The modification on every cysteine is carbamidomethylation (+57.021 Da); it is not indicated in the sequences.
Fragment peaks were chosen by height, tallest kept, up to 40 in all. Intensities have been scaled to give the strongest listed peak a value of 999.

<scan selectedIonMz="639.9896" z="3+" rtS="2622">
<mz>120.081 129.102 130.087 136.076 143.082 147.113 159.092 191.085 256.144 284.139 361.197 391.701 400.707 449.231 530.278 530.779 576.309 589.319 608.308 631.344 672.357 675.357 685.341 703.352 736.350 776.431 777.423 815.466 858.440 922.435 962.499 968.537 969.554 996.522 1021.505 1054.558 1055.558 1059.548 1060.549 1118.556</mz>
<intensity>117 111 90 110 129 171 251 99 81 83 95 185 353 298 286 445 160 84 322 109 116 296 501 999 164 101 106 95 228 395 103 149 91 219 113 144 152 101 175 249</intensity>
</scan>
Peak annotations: [(120.081, "imm. F"), (129.102, "y1-H2O"), (130.087, "y1-NH3"), (147.113, "y1"), (159.092, "imm. W"), (361.197, "b3"), (391.701, "b8-H2O++"), (400.707, "b8++"), (449.231, "b9++"), (576.309, "y10-CH4SO++"), (589.319, "y5"), (608.308, "y10++"), (672.357, "y6-CH4SO"), (675.357, "a7"), (685.341, "b7-H2O"), (703.352, "b7"), (736.350, "y6"), (858.440, "y7-CH4SO"), (922.435, "y7"), (968.537, "a10"), (996.522, "b10"), (1021.505, "y8"), (1054.558, "y9-CH4SO"), (1055.558, "y9-CH4SO isotope"), (1118.556, "y9")]
Shortlist:
- GFRPTGSPPVWM[Oxidation]DDLVK	99%
Error: +0.8 ppm | Share of listed intensity explained: 74% | Protein match: Lipase member H (LIPH, Q8WWY8) | Residues: 77-93 | Protein's organism: Homo sapiens

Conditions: Source species: Homo sapiens. Which fragmentation method? HCD.